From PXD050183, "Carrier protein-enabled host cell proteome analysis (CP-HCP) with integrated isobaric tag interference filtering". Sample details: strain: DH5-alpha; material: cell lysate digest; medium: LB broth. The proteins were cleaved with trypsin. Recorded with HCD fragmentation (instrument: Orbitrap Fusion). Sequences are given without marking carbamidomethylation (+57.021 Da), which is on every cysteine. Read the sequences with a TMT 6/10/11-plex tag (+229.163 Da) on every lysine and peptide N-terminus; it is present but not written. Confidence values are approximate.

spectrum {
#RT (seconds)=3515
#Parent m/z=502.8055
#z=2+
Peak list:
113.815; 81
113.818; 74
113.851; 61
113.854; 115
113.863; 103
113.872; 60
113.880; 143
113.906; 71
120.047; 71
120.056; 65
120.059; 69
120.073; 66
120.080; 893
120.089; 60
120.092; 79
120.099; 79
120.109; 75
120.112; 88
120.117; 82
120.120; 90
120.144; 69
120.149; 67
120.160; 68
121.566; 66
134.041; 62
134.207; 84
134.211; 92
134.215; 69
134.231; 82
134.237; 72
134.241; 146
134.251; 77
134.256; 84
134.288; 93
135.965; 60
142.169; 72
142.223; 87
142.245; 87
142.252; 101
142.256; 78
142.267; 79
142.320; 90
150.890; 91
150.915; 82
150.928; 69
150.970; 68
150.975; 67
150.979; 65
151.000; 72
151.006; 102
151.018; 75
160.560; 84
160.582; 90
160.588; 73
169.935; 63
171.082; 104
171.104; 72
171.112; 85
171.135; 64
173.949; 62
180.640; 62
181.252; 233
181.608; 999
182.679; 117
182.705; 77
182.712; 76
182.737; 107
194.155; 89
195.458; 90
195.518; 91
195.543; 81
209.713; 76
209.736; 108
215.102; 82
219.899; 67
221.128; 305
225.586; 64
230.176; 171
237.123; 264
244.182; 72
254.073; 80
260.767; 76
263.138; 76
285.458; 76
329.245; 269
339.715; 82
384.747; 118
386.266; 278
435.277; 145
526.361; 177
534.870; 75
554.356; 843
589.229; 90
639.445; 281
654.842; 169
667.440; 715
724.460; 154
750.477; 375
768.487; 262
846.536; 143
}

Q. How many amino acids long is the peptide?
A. 8 residues.

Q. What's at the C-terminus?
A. That is alanine (A).

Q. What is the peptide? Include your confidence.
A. VGPALTFA (95%)

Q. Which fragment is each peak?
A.
- imm(F), 120.080
- y2, 237.123
- b1, 329.245
- b2, 386.266
- a4, 526.361
- b4, 554.356
- a5, 639.445
- b5, 667.440
- b6-H2O, 750.477
- b6, 768.487